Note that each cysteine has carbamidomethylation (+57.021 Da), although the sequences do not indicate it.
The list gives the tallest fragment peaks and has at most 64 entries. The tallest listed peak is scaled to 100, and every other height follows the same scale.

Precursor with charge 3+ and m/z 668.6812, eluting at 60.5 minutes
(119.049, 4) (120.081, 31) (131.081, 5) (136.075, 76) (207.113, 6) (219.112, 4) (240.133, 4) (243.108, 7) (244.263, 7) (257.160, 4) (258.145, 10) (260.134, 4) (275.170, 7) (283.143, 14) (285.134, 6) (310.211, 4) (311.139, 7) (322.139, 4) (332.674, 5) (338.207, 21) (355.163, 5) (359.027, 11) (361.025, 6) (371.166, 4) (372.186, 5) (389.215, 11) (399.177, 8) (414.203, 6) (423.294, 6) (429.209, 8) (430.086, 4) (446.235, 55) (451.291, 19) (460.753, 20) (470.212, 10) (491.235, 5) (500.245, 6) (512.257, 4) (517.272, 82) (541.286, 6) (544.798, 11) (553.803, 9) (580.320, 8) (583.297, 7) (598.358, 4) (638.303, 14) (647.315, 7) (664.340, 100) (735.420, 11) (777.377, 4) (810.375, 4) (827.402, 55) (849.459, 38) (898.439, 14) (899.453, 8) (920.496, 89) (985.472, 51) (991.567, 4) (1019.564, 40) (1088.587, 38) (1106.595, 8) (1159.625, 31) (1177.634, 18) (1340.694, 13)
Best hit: (pyro)-QLLLFHNAVSAYFAGNQK 0.99
Calculated mass: 2003.0265 Da
Precursor mass error: -2.4 ppm
Share of listed intensity explained: 92%
Cleavages seen: 14 of 17
Protein's organism: Homo sapiens
Peak annotations:
(119.049, 4)(n/a) (120.081, 31)(imm. F) (131.081, 5)(n/a) (136.075, 76)(imm. Y) (207.113, 6)(b2-18) (219.112, 4)(internal FA) (240.133, 4)(n/a) (243.108, 7)(internal NQ) (244.263, 7)(n/a) (257.160, 4)(y2-18) (258.145, 10)(y2-17) (260.134, 4)(n/a) (275.170, 7)(y2) (283.143, 14)(internal YF-28) (285.134, 6)(internal FH) (310.211, 4)(a3) (311.139, 7)(internal YF) (322.139, 4)(internal SAY) (332.674, 5)(y6^2+) (338.207, 21)(b3) (355.163, 5)(n/a) (359.027, 11)(n/a) (361.025, 6)(n/a) (371.166, 4)(internal AGNQ) (372.186, 5)(y3-17) (389.215, 11)(y3) (399.177, 8)(internal FHN) (414.203, 6)(y7^2+) (423.294, 6)(a4) (429.209, 8)(y4-17) (430.086, 4)(n/a) (446.235, 55)(y4) (451.291, 19)(b4) (460.753, 20)(b8^2+) (470.212, 10)(internal FHNA) (491.235, 5)(n/a) (500.245, 6)(y5-17) (512.257, 4)(internal LFHN) (517.272, 82)(y5) (541.286, 6)(n/a) (544.798, 11)(b10-18^2+) (553.803, 9)(b10^2+) (580.320, 8)(b11-18^2+) (583.297, 7)(n/a) (598.358, 4)(b5) (638.303, 14)(n/a) (647.315, 7)(y6-17) (664.340, 100)(y6) (735.420, 11)(b6) (777.377, 4)(y14^2+) (810.375, 4)(y7-17) (827.402, 55)(y7) (849.459, 38)(b7) (898.439, 14)(y8) (899.453, 8)(n/a) (920.496, 89)(b8) (985.472, 51)(y9) (991.567, 4)(a9) (1019.564, 40)(b9) (1088.587, 38)(b10-18) (1106.595, 8)(b10) (1159.625, 31)(b11-18) (1177.634, 18)(b11) (1340.694, 13)(b12)

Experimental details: The sample was taken from Homo sapiens. Proteins were proteolysed with trypsin. How were the ions fragmented? By HCD.